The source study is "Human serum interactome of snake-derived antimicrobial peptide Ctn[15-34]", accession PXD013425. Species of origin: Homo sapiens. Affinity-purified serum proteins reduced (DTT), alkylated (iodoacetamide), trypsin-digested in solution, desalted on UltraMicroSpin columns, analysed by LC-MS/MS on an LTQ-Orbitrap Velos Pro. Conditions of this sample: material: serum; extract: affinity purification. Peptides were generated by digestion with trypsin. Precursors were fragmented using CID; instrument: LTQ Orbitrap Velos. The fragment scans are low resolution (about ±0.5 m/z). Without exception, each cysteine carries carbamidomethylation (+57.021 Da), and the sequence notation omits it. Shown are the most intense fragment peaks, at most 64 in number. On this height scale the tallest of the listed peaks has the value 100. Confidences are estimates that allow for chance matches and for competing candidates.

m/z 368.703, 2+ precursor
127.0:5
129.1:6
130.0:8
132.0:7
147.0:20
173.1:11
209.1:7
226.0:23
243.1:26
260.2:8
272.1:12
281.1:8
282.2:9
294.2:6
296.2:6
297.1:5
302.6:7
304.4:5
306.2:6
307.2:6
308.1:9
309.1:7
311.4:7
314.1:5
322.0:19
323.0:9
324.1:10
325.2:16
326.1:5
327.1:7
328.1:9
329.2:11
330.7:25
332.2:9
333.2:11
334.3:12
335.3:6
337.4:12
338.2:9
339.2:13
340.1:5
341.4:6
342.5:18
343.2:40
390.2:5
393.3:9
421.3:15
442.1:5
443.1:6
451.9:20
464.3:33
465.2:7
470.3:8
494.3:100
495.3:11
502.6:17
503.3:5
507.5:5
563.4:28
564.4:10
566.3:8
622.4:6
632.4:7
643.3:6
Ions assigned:
  226.0 b3-NH3
  243.1 b3
  260.2 y2
  390.2 y3-NH3
  494.3 y4
  495.3 y4 iso1
ID: KGGSFQL (0.45); else ATSAMKK (0.10)
More than one peptide fits the precursor and some of the fragments.